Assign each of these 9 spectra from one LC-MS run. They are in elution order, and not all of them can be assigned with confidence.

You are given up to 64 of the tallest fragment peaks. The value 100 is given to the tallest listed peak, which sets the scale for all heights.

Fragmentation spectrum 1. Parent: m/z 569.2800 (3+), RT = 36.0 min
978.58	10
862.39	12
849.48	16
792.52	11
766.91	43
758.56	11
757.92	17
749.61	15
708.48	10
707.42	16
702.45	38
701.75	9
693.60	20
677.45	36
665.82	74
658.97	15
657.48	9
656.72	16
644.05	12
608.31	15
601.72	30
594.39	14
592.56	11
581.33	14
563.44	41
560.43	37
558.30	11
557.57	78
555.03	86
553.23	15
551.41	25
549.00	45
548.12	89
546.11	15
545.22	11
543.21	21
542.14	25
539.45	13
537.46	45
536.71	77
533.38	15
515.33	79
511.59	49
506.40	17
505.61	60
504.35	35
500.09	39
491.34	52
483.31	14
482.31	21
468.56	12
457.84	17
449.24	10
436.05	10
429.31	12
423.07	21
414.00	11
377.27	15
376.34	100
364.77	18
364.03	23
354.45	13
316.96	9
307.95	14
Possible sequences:
1. [TMT6plex]-N[Deamidated]HVM[Oxidation]EGDWDK[TMT6plex]: very high, 98%
Modified residues: a TMT 6/10/11-plex tag on the N-terminus, deamidation on N1, oxidation on M4 and a TMT 6/10/11-plex tag on K10; Monoisotopic mass: 1704.8183 Da; Matched intensity: 28%; Measured neutral mass: 1704.818 Da
Peak labels: y1 376.34, y2 491.34, y3 677.45, y4 792.52, y5 849.48, y6 978.58, b2 482.31, b3 581.33, b4^2 364.77, b5^2 429.31, b6^2 457.84, b7^2 515.33, b8^2 608.31, b9^2 665.82, y1 iso1 377.27

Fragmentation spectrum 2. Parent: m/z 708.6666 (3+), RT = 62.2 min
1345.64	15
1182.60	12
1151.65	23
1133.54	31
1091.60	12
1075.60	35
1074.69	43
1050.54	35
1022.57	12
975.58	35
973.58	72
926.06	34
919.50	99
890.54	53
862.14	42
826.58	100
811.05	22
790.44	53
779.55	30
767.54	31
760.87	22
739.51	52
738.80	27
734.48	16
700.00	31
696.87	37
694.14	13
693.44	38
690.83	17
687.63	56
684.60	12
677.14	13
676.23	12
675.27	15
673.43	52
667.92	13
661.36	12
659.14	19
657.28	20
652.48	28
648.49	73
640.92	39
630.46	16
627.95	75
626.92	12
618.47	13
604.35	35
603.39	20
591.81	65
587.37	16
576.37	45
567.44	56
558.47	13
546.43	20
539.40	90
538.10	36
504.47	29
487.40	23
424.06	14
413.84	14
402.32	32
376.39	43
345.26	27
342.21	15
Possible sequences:
1. [TMT6plex]-N[Deamidated]GSDGEEMTFSSLHQVR: very high, 99%
Modified residues: a TMT 6/10/11-plex tag on the N-terminus and deamidation on N1; Monoisotopic mass: 2122.9792 Da; Matched intensity: 59%; Measured neutral mass: 2122.978 Da
Peak labels: y4 539.40, y5 652.48, y6 739.51, y7 826.58, y7^2 413.84, y8 973.58, y8^2 487.40, y9 1074.69, y9^2 538.10, y10^2 603.39, y11^2 667.92, y13^2 760.87, y16^2 890.54, b1 345.26, b4 604.35, b5 661.36, b6 790.44, b7 919.50, b8 1050.54, b9 1151.65, b9^2 576.37, b11^2 693.44, b15^2 926.06, b16^2 975.58, y11-H2O^2 659.14, b4-NH3 587.37, b9-H2O^2 567.44, b10-H2O^2 640.92, b11-H2O^2 684.60, y3 or b2 402.32, y15^2 or b14^2 862.14, y9 iso1 1075.60

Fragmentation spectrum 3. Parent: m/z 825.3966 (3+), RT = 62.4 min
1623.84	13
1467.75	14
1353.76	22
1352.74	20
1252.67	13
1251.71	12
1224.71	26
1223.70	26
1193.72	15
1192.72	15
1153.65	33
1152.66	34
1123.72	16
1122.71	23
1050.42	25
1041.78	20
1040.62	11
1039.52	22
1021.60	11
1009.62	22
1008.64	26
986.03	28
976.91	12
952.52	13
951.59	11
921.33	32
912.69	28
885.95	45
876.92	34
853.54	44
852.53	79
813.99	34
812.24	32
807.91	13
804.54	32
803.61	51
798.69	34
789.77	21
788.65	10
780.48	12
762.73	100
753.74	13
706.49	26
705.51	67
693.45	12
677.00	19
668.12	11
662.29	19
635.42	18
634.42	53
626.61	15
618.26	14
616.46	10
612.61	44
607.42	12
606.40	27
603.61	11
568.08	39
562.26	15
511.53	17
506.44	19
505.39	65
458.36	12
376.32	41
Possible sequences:
1. [TMT6plex]-SSAMSSDGSLAENGVM[Oxidation]AEEK[TMT6plex]: very high, 99%
Modified residues: a TMT 6/10/11-plex tag on the N-terminus, oxidation on M16 and a TMT 6/10/11-plex tag on K20; Monoisotopic mass: 2473.1718 Da; Matched intensity: 64%; Measured neutral mass: 2473.168 Da
Peak labels: y1 376.32, y2 505.39, y3 634.42, y4 705.51, y5 852.53, y6 951.59, y7 1008.64, y8 1122.71, y9 1251.71, y9^2 626.61, y10^2 662.29, b4 606.40, b5 693.45, b6 780.48, b8 952.52, b9 1039.52, b10 1152.66, b11 1223.70, b11^2 612.61, b12 1352.74, b12^2 677.00, b14^2 762.73, b15^2 812.24, b17^2 921.33, b19^2 1050.42, y3-H2O 616.46, b9-H2O 1021.60, b10-H2O^2 568.08, b11-H2O^2 603.61, b12-H2O^2 668.12, y2 iso1 506.44, b4 iso1 607.42, y3 iso1 635.42, y4 iso1 706.49, y5 iso1 853.54, b9 iso1 1040.62, y8 iso1 1123.72

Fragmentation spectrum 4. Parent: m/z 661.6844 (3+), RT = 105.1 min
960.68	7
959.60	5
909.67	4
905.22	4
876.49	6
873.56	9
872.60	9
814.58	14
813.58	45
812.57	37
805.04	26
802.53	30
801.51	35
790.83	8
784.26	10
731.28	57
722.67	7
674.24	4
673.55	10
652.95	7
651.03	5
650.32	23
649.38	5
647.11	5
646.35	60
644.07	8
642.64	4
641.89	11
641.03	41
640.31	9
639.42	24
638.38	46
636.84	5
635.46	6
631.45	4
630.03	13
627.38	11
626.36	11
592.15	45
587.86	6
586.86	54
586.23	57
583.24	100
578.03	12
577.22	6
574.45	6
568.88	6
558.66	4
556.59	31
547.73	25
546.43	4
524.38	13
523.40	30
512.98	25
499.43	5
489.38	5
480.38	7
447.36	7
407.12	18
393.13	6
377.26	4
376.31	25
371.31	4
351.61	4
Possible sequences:
1. [TMT6plex]-HLFGQPN[Deamidated]SAYDFK[TMT6plex]: moderate, 75%
2. [TMT6plex]-HLFGQ[Deamidated]PNSAYDFK[TMT6plex]: very low, 25%
Same sequence; the site is what is uncertain.
Measured neutral mass: 1982.031 Da
Peak labels under the best match: y1 376.31, y2 523.40, y3 638.38, y4 801.51, y5 872.60, y6 959.60, y8^2 586.23, y9^2 650.32, b3 627.38, b5 812.57, b5^2 407.12, b6 909.67, b7^2 512.98, b8^2 556.59, b9^2 592.15, b10^2 673.55, b11^2 731.28, y1 iso1 377.26, y2 iso1 524.38, y3 iso1 639.42

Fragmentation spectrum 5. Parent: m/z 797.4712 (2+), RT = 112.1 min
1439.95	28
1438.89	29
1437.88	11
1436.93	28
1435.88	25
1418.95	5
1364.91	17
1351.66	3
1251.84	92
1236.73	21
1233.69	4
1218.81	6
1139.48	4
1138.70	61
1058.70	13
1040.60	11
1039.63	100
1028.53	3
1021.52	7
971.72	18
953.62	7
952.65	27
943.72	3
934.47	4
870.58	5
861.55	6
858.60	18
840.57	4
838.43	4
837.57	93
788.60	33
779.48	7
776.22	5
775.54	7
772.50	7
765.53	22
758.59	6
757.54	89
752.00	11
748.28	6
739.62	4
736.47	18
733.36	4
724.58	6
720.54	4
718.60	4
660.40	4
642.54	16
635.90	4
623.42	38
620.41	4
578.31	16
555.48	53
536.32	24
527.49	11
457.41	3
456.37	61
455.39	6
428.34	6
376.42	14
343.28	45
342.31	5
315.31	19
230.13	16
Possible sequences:
1. [TMT6plex]-ILVSDTLSC[Carbamidomethyl]K[TMT6plex]: very high, 99%
Modified residues: a TMT 6/10/11-plex tag on the N-terminus, carbamidomethylation on C9 and a TMT 6/10/11-plex tag on K10; Monoisotopic mass: 1592.9213 Da; Matched intensity: 73%; Measured neutral mass: 1592.928 Da
Peak labels: y1 376.42, y2 536.32, y3 623.42, y4 736.47, y5 837.57, y6 952.65, y7 1039.63, y8 1138.70, y9 1251.84, b1 343.28, b2 456.37, b3 555.48, b4 642.54, b5 757.54, b6 858.60, b7 971.72, b8 1058.70, b9 1218.81, y4-H2O 718.60, y7-H2O 1021.52, y9-H2O 1233.69, b5-H2O 739.62, b6-H2O 840.57, a1 315.31, a2 428.34, a3 527.49, a7 943.72, precursor-H2O^2 788.60, b2 iso1 457.41, b5 iso1 758.59, y5 iso1 838.43, y7 iso1 1040.60

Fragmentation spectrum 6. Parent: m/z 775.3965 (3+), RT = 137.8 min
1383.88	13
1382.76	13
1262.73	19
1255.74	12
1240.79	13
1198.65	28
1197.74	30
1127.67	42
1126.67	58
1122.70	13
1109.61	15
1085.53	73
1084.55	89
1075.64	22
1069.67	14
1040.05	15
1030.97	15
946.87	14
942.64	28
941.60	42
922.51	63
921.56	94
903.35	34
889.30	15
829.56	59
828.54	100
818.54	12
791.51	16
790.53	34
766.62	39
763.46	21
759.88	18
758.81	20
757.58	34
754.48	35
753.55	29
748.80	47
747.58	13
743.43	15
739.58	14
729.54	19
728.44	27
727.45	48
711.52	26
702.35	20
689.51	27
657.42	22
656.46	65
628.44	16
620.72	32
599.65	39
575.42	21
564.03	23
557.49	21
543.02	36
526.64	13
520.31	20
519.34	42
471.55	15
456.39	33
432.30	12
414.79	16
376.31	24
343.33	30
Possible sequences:
1. [TMT6plex]-WASDTMYLGQLTAHSSVAR with an M+1 precursor: low, 55%
2. [TMT6plex]-WASDTMYLGQ[Deamidated]LTAHSSVAR: low, 40%
Either deamidation, or the instrument picked a heavier isotope.
Measured neutral mass: 2323.168 Da (M+1 peak)
Peak labels under the best match: y4 432.30, y5 519.34, y6 656.46, y7 727.45, y8 828.54, y8^2 414.79, y9 941.60, y9^2 471.55, y10 1069.67, y11 1126.67, y11^2 564.03, y11^3 376.31, y12^2 620.72, y13^2 702.35, b4 689.51, b5 790.53, b6 921.56, b7 1084.55, b8 1197.74, b10 1382.76, b11^2 748.80, b14^2 903.35, b15^2 946.87, y11-NH3 1109.61, b11-H2O^2 739.58, y5 iso1 520.31, y6 iso1 657.42, y7 iso1 728.44, b5 iso1 791.51, y8 iso1 829.56, b6 iso1 922.51, y9 iso1 942.64, b7 iso1 1085.53, y11 iso1 1127.67, b8 iso1 1198.65, b10 iso1 1383.88

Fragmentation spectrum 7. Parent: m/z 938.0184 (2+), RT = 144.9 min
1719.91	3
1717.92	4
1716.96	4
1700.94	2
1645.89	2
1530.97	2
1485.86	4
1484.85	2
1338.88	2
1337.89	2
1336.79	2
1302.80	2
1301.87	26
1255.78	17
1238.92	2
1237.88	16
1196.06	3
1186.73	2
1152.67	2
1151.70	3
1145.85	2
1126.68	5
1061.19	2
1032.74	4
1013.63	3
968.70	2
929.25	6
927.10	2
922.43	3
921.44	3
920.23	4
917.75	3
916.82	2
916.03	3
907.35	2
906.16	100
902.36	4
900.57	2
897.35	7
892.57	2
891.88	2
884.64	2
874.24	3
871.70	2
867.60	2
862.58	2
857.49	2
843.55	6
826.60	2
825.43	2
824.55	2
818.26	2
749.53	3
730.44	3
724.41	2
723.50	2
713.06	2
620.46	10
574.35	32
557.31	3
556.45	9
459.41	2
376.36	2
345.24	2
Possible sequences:
1. [TMT6plex]-DNN[Deamidated]GVIGLLEPM[Oxidation]K[TMT6plex]: very high, 98%
Modified residues: a TMT 6/10/11-plex tag on the N-terminus, deamidation on N3, oxidation on M12 and a TMT 6/10/11-plex tag on K13; Monoisotopic mass: 1874.0225 Da; Matched intensity: 43%; Measured neutral mass: 1874.022 Da
Peak labels: y1 376.36, y3 620.46, y4 749.53, y5 862.58, y7 1032.74, y8 1145.85, y10 1301.87, b1 345.24, b2 459.41, b3 574.35, b5 730.44, b6 843.55, b7 900.57, b8 1013.63, b9 1126.68, b10 1255.78, b3-H2O 556.45, b10-H2O 1237.88, precursor-H2O^2 929.25, b10-H2O iso1 1238.92, y10 iso1 1302.80

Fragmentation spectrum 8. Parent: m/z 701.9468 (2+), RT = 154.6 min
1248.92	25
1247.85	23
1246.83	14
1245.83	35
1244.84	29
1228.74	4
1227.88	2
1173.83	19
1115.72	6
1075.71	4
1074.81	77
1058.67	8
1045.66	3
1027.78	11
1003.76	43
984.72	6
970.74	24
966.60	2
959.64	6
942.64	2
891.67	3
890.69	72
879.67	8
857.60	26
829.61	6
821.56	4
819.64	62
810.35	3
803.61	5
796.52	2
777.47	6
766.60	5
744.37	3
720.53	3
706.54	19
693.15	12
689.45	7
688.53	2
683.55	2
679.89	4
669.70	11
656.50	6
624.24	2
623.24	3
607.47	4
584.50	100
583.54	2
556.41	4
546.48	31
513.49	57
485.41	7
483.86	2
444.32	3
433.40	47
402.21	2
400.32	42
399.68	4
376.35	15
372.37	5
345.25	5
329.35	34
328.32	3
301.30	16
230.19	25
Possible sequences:
1. [TMT6plex]-VALALC[Carbamidomethyl]LGK[TMT6plex]: very high, 99%
Modified residues: a TMT 6/10/11-plex tag on the N-terminus, carbamidomethylation on C6 and a TMT 6/10/11-plex tag on K9; Monoisotopic mass: 1401.8783 Da; Matched intensity: 70%; Measured neutral mass: 1401.879 Da
Peak labels: y1 376.35, y2 433.40, y3 546.48, y4 706.54, y5 819.64, y6 890.69, y7 1003.76, y8 1074.81, b1 329.35, b2 400.32, b3 513.49, b4 584.50, b6 857.60, b7 970.74, b8 1027.78, y4-H2O 688.53, y4-NH3 689.45, a1 301.30, a2 372.37, a3 485.41, a6 829.61, precursor-H2O^2 693.15, y6 iso1 891.67, y8 iso1 1075.71

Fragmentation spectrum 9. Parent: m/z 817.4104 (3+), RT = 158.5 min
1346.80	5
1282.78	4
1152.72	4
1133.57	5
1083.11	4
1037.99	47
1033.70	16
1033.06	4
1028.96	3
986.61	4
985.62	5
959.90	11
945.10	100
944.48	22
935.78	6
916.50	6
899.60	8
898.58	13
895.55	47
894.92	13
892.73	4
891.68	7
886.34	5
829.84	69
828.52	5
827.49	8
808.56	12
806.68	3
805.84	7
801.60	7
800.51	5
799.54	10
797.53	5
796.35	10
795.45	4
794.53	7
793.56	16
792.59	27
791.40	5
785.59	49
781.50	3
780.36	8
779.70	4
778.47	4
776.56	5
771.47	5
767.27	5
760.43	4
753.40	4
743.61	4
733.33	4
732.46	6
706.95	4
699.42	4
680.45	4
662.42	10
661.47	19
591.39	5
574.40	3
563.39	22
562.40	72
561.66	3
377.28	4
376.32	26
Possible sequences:
1. [TMT6plex]-TGEYFASGGSDEQVMVWK[TMT6plex] with an M+1 precursor: high, 95%
Modified residues: a TMT 6/10/11-plex tag on the N-terminus and a TMT 6/10/11-plex tag on K18; Monoisotopic mass: 2448.2037 Da; Matched intensity: 44%; Measured neutral mass: 2449.209 Da (M+1 peak)
Peak labels: y1 376.32, y2 562.40, y3 661.47, y4 792.59, y5 891.68, y12^2 776.56, b4 680.45, b5 827.49, b6 898.58, b7 985.62, b14^2 829.84, b15^2 894.92, b16^2 944.48, a5 799.54, y1 iso1 377.28, y2 iso1 563.39, y4 iso1 793.56, b5 iso1 828.52, y5 iso1 892.73, b6 iso1 899.60, b7 iso1 986.61

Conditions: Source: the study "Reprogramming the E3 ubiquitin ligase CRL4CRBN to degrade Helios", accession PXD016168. organism=Homo sapiens. The proteins were cleaved with trypsin. Instrument: Orbitrap Fusion Lumos; fragmentation: CID. Fragment tolerance: 0.5 m/z.